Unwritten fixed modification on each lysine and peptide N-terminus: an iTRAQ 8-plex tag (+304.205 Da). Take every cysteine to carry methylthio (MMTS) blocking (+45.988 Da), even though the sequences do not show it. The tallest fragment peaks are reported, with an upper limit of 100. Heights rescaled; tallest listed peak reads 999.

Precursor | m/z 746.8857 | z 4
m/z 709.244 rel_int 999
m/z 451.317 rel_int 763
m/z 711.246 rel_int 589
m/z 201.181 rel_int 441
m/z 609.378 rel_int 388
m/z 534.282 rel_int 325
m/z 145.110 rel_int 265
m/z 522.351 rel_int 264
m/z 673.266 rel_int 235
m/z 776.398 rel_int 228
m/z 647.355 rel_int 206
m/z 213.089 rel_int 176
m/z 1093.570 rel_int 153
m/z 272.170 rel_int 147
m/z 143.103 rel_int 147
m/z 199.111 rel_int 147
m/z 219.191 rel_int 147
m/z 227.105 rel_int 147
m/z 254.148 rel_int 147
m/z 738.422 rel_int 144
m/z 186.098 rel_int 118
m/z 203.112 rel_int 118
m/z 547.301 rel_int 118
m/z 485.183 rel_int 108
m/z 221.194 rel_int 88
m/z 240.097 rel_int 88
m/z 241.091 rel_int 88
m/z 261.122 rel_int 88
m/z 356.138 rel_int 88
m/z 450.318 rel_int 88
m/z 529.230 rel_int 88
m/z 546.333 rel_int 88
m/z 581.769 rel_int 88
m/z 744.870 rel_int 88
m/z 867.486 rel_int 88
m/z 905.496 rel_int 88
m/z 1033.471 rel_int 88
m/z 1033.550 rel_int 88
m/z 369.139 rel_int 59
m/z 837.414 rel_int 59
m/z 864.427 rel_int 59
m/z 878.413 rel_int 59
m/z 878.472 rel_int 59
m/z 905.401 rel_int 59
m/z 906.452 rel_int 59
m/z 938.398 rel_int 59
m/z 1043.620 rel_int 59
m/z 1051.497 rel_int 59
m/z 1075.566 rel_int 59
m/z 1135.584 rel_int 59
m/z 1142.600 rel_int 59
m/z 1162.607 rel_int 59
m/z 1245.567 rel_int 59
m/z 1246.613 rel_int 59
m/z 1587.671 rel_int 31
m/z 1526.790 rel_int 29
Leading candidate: NDIEEQETLLGTIMPEEESAK
Match confidence: 90%
Mass error: -0.7 ppm; Intensity explained: 32%; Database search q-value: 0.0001; Protein match: DNA repair protein RAD50 (RAD50, Q92878); Protein's organism: Homo sapiens; Measured neutral mass: 2983.514 Da
Peak annotations:
| m/z | ion |
|---|---|
| 451.317 | y1 |
| 485.183 | PEEE internal |
| 522.351 | y2 |
| 534.282 | b2 |
| 609.378 | y3 |
| 647.355 | b3 |
| 738.422 | y4 |
| 776.398 | b4 |
| 867.486 | y5 |
| 1075.566 | y7-H2O |
| 1093.570 | y7 |
| 1245.567 | b8-H2O |

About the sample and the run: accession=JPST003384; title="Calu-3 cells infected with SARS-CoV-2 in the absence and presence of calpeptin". Sampled organism(s): Homo sapiens. Recorded for this sample: strain: Calu-3; material: cells. Enzyme: trypsin. Mass spectrometer: TripleTOF 5600.